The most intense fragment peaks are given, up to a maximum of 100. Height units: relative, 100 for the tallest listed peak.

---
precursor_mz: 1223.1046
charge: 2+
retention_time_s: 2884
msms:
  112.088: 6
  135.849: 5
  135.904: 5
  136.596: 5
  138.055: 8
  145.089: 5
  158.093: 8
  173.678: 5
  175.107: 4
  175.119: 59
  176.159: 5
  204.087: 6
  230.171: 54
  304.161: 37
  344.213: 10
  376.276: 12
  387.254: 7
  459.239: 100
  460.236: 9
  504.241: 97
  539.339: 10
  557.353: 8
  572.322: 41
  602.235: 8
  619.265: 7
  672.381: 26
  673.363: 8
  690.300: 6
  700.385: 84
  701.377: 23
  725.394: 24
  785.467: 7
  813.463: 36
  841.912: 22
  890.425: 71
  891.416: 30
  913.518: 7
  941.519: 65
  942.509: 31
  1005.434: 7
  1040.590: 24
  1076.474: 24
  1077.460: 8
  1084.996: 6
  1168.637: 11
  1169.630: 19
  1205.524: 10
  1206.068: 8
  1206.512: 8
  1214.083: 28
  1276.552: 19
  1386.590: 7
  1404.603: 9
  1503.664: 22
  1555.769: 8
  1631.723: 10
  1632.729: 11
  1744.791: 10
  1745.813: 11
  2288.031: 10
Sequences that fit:
- (tmt)-NDLQLQVQ(deam)AEADSLADAEER - 90%
- (tmt)-NDLQLQ(deam)VQAEADSLADAEER - 10%
Too few site-determining ions to place the modification firmly.
Modifications: a TMT 6/10/11-plex tag on the N-terminus and deamidation on Q8; Chemical formula: C98[13C]4H166N27[15N]O41; Theoretical neutral mass: 2444.1870 Da; Explained intensity: 72%; Bonds covered: 17 of 19; Protein match: Myosin-1 (MYH1, P12882)
Matched peaks (first sequence): 175.119 y1 | 304.161 y2 | 504.241 y4 | 619.265 y5 | 690.300 y6 | 890.425 y8 | 1005.434 y9 | 1076.474 y10 | 1205.524 y11 | 1276.552 y12 | 1632.729 y15 | 1745.813 y16 | 344.213 b1 | 459.239 b2 | 572.322 b3 | 700.385 b4 | 813.463 b5 | 941.519 b6 | 1040.590 b7 | 1169.630 b8 | 1555.769 b12 | 158.093 y1-NH3 | 602.235 y5-NH3 | 672.381 a4 | 785.467 a5 | 1214.083 precursor-H2O 2+ | 112.088 imm(R-NH3) | 230.171 cleaved tag

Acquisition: The biological source of the sample is Homo sapiens. The proteins had been digested by trypsin. For these measurements the instrument was Q Exactive and fragmentation was done by HCD.